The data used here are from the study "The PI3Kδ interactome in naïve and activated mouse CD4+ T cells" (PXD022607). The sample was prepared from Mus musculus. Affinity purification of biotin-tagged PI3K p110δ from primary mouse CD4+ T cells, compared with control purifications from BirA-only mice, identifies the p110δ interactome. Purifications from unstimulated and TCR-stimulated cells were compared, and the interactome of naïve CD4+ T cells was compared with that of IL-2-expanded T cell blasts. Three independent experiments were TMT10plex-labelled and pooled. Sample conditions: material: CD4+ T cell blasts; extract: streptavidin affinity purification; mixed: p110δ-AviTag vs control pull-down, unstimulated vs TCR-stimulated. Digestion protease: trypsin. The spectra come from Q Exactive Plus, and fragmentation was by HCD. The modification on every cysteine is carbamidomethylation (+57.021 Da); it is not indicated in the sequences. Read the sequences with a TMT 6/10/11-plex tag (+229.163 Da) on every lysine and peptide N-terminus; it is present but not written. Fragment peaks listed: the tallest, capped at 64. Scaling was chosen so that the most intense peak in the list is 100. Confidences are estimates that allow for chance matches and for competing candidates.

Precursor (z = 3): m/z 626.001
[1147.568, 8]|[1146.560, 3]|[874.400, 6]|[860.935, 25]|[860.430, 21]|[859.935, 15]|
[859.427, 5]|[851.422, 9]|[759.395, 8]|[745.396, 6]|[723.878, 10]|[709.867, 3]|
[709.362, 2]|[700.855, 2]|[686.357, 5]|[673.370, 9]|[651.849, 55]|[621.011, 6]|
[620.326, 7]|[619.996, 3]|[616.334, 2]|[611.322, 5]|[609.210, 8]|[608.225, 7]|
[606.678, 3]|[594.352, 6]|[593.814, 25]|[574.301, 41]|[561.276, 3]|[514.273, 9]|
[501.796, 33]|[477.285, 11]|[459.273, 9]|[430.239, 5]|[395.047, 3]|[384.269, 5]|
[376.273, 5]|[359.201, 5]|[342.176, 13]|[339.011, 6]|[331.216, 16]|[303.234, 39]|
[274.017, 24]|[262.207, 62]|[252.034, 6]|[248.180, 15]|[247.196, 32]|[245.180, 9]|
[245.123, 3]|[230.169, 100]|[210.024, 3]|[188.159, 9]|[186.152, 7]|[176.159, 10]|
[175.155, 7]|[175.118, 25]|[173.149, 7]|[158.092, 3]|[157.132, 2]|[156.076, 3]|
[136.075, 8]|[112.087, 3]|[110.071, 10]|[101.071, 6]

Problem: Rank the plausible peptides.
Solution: TQN(deam)GQDKTNAPSR - 0.99

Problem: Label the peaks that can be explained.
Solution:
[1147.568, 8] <none>|[1146.560, 3] <none>|[874.400, 6] <b6>|[860.935, 25] <none>|[860.430, 21] <none>|[859.935, 15] <none>|
[859.427, 5] <none>|[851.422, 9] <none>|[759.395, 8] <none>|[745.396, 6] <none>|[723.878, 10] <b9^2>|[709.867, 3] <y11^2+i>|
[709.362, 2] <y11^2>|[700.855, 2] <y11-NH3^2>|[686.357, 5] <none>|[673.370, 9] <none>|[651.849, 55] <y10^2>|[621.011, 6] <none>|
[620.326, 7] <precursor-NH3^3>|[619.996, 3] <precursor-H2O^3>|[616.334, 2] <b7^2>|[611.322, 5] <none>|[609.210, 8] <none>|[608.225, 7] <none>|
[606.678, 3] <none>|[594.352, 6] <none>|[593.814, 25] <none>|[574.301, 41] <b3>|[561.276, 3] <none>|[514.273, 9] <none>|
[501.796, 33] <y7^2>|[477.285, 11] <none>|[459.273, 9] <b2>|[430.239, 5] <y4>|[395.047, 3] <none>|[384.269, 5] <none>|
[376.273, 5] <none>|[359.201, 5] <y3>|[342.176, 13] <y3-NH3>|[339.011, 6] <none>|[331.216, 16] <b1>|[303.234, 39] <none>|
[274.017, 24] <none>|[262.207, 62] <none>|[252.034, 6] <none>|[248.180, 15] <none>|[247.196, 32] <none>|[245.180, 9] <none>|
[245.123, 3] <y2-NH3>|[230.169, 100] <whole tag>|[210.024, 3] <none>|[188.159, 9] <none>|[186.152, 7] <none>|[176.159, 10] <none>|
[175.155, 7] <none>|[175.118, 25] <y1>|[173.149, 7] <none>|[158.092, 3] <y1-NH3>|[157.132, 2] <none>|[156.076, 3] <none>|
[136.075, 8] <none>|[112.087, 3] <immonium R-NH3>|[110.071, 10] <none>|[101.071, 6] <immonium Q>

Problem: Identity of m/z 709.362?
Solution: You are looking at y11^2 at m/z 709.362, which corresponds to the last 11 residues (NGQDKTNAPSR), charge 2+.

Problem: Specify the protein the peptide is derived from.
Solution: Activity-dependent neuroprotector homeobox protein (Adnp, Q9Z103), residues 692 to 704.